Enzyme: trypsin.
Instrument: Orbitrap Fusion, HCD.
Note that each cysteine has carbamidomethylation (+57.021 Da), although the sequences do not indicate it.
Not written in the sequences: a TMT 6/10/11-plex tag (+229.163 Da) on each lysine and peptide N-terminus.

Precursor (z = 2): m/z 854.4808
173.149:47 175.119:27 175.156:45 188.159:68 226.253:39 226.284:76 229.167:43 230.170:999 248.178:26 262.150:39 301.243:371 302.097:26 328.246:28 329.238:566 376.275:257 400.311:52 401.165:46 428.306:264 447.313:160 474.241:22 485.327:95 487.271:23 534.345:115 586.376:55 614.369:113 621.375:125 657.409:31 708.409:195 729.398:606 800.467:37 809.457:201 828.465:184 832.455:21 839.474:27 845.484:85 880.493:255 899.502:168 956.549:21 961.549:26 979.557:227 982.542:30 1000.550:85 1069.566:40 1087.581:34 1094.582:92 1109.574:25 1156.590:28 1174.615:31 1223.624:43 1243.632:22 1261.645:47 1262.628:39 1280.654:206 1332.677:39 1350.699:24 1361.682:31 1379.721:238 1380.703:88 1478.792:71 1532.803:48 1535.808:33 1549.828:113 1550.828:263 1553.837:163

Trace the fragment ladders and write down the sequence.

A neutral mass of 1706.947 Da follows from the precursor at m/z 854.4808 with charge 2+.

From the C-terminus, the y series, with water plus one proton (19.018) as its origin:
y1 376.275: +357.257 = K(+229.16)
y2 447.313: +71.038 = A
y3 534.345: +87.032 = S
y4 621.375: +87.030 = S
y5 708.409: +87.034 = S
y6 809.457: +101.048 = T
y7 880.493: +71.036 = A
y8 979.557: +99.064 = V
y9 1094.582: +115.025 = D
y10 1223.624: +129.042 = E
y11 1280.654: +57.030 = G
y12 1379.721: +99.067 = V
From the end of the y ladder to the whole peptide (MH+): 328.23 = V with the terminal +229.16

The b series goes from the N-terminus, and its starting value is a proton (1.007):
b1 329.238: +328.231 = V with the terminal +229.16
b2 428.306: +99.068 = V
b3 485.327: +57.021 = G
b4 614.369: +129.042 = E
b5 729.398: +115.029 = D
b6 828.465: +99.067 = V
b7 899.502: +71.037 = A
b8 1000.550: +101.048 = T
b9 1087.581: +87.031 = S
b10 1174.615: +87.034 = S
b11 1261.645: +87.030 = S
b12 1332.677: +71.032 = A
Subtracting water and the last b ion from MH+: 357.27 = K(+229.16)

Match = VVGEDVATSSSAK, mass (calc.) = 1706.946 Da.

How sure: 99%
Explained peaks: 376.275 (y1), 447.313 (y2), 534.345 (y3), 621.375 (y4), 708.409 (y5), 809.457 (y6), 880.493 (y7), 979.557 (y8), 1094.582 (y9), 1223.624 (y10), 1280.654 (y11), 1379.721 (y12), 329.238 (b1), 428.306 (b2), 485.327 (b3), 614.369 (b4), 729.398 (b5), 828.465 (b6), 899.502 (b7), 1000.550 (b8), 1087.581 (b9), 1174.615 (b10), 1261.645 (b11), 1332.677 (b12), 961.549 (y8-H2O), 982.542 (b8-H2O), 1069.566 (b9-H2O), 1243.632 (b11-H2O), 301.243 (a1), 400.311 (a2), 586.376 (a4), 800.467 (a6), 302.097 (GED internal), 401.165 (VGED internal), 230.170 (tag ion)